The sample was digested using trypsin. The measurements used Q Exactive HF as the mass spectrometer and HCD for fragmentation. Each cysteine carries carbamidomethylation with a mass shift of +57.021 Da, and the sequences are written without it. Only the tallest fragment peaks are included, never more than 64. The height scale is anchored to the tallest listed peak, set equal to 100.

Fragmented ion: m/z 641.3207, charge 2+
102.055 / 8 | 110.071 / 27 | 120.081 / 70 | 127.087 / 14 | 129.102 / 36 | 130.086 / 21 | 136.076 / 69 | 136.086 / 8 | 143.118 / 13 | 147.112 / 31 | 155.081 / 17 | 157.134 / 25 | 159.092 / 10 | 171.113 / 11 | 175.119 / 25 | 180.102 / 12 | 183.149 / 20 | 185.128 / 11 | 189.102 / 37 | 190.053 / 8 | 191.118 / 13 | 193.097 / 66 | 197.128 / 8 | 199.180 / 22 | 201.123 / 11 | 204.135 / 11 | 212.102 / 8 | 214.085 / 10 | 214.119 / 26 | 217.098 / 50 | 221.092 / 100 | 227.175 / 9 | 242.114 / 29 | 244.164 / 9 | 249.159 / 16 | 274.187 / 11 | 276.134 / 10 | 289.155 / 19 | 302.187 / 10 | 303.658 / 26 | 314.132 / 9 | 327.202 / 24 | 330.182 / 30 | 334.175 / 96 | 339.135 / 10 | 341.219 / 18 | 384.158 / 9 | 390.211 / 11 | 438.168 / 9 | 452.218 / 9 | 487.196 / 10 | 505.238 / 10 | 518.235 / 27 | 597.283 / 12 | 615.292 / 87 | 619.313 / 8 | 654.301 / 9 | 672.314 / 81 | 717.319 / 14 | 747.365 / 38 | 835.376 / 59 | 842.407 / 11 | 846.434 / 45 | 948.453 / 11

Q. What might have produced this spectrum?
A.
* GYLLYGPPGCGK (90%)

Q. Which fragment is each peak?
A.
147.11 y1
204.14 y2
518.24 y5
615.29 y6
672.31 y7
835.38 y8
948.45 y9
221.09 b2
334.18 b3
129.10 y1-H2O
130.09 y1-NH3
193.10 a2
127.09 int GP-CO
155.08 int GP
199.18 int LL-CO
227.18 int LL
136.08 immonium Y
Another precursor seems to contribute: SGPLPPGGWDDSHLDSAGR (3+, m/z 640.96): y1 175.12, b3 242.11, y4 390.21, y5 505.24, y8 842.41